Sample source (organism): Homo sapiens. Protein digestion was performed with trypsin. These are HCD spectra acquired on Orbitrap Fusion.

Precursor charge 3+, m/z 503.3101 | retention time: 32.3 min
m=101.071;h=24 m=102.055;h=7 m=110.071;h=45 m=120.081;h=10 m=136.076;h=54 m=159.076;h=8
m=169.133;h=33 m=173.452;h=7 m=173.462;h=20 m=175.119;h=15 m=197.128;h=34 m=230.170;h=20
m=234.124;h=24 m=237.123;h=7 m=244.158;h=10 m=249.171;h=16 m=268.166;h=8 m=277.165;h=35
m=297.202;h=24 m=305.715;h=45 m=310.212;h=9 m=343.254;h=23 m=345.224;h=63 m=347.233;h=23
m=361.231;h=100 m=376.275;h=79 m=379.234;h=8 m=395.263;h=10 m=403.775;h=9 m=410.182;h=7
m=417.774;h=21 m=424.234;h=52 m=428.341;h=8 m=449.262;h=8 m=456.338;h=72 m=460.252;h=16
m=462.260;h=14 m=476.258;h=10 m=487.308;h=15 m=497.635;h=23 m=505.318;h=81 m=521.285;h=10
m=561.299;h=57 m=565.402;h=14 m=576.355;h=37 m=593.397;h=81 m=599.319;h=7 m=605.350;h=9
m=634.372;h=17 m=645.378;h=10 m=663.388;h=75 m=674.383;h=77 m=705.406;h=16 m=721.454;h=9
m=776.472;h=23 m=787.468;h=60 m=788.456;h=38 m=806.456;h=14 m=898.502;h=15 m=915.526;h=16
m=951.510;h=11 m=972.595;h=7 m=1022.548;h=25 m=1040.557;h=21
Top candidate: [TMT6plex]-LIHQLLTDIGR - 99%
Modifications: a TMT 6/10/11-plex tag on the N-terminus
Monoisotopic mass: 1506.9085 Da
Intensity explained: 45%
Protein match: Serine/threonine-protein kinase mTOR (MTOR, P42345)
Residues: 1956-1966
Neutral mass: 1506.908 Da
Peak labels:
101.071  Q immonium
110.071  H immonium
175.119  y1
230.170  whole tag
297.202  b3^2+
343.254  b1
345.224  y3
361.231  b4^2+
417.774  b5^2+
428.341  a2
449.262  y8-H2O^2+
456.338  b2
460.252  y4
497.635  parent-NH3^3+
561.299  y5
565.402  a3
593.397  b3
674.383  y6
721.454  b4
787.468  y7
898.502  y8-NH3
915.526  y8